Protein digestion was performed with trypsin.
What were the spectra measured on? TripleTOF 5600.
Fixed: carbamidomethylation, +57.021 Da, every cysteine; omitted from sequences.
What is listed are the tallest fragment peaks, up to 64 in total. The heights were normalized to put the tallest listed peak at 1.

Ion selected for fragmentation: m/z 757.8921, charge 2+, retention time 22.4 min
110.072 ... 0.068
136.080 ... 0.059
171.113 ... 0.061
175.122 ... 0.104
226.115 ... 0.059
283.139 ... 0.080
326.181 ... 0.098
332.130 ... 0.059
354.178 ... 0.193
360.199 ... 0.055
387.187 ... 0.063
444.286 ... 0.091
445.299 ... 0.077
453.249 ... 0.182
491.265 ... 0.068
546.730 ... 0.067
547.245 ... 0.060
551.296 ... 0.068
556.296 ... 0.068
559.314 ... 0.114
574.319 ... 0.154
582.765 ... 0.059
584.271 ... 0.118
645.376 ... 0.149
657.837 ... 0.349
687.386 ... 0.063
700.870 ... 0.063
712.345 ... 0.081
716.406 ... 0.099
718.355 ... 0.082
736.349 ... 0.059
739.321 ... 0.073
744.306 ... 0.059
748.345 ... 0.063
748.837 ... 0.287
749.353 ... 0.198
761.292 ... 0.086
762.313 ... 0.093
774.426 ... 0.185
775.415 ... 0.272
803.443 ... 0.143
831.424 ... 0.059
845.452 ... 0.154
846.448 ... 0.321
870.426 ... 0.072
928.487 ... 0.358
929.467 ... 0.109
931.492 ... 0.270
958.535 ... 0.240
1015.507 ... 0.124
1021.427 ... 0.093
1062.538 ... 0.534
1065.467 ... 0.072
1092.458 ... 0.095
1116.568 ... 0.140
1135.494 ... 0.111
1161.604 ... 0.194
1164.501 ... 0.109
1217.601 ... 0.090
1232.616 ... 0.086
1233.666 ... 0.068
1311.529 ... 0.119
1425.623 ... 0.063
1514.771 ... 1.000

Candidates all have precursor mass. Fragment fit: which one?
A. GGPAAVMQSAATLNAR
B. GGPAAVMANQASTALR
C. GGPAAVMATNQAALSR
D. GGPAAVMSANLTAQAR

A = GGPAAVMQSAATLNAR. b and y ion matches: 14 for A, 8 for B, 10 for C and 8 for D.

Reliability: very strong
Labelled peaks:
m/z 175.122: y1
m/z 283.139: b4
m/z 326.181: a5
m/z 354.178: b5
m/z 360.199: y3
m/z 453.249: b6
m/z 645.376: y6
m/z 700.870: y14++
m/z 712.345: b8
m/z 716.406: y7
m/z 803.443: y8
m/z 870.426: b10
m/z 931.492: y9
m/z 1062.538: y10
m/z 1161.604: y11
m/z 1514.771: p
Looks chimeric with: ADRDESSPYAAM(+15.99)LASQDVAVR/3 at m/z 756.69, with y8 845.452, y9 958.535, b9 1021.427, b10 1092.458